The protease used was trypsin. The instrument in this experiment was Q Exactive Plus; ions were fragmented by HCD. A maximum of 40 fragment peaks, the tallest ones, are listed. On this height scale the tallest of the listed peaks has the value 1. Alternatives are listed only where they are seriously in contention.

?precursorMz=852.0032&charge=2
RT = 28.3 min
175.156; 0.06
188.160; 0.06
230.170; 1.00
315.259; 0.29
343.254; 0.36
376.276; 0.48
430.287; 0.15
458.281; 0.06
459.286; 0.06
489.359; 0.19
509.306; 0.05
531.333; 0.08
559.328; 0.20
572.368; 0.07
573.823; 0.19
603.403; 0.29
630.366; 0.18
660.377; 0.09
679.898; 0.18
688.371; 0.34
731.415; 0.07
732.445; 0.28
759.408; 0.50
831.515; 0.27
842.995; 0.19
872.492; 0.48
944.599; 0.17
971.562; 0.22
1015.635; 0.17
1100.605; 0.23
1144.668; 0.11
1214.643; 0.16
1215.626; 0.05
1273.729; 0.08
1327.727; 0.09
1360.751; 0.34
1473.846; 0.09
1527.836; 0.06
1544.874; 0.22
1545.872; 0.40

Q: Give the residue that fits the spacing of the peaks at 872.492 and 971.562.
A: Difference 99.070, in line with valine (V) (residue mass 99.068).

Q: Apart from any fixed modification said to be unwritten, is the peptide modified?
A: Yes. Mods: a TMT 6/10/11-plex tag on the N-terminus and a TMT 6/10/11-plex tag on K11.

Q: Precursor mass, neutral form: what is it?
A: Applying (m/z − 1.00728) × 2 yields 1701.992 Da.

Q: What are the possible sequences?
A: [+229.1629]-ISEEAIVENLK[+229.1629] [confident]

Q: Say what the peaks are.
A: 376.276 y1, 489.359 y2, 603.403 y3, 732.445 y4, 831.515 y5, 944.599 y6, 1015.635 y7, 1144.668 y8, 1273.729 y9, 1360.751 y10, 343.254 b1, 430.287 b2, 559.328 b3, 688.371 b4, 759.408 b5, 872.492 b6, 971.562 b7, 1100.605 b8, 1214.643 b9, 1327.727 b10, 315.259 a1, 531.333 a3, 660.377 a4, 731.415 a5, 842.995 prec-H2O++, 230.170 intact tag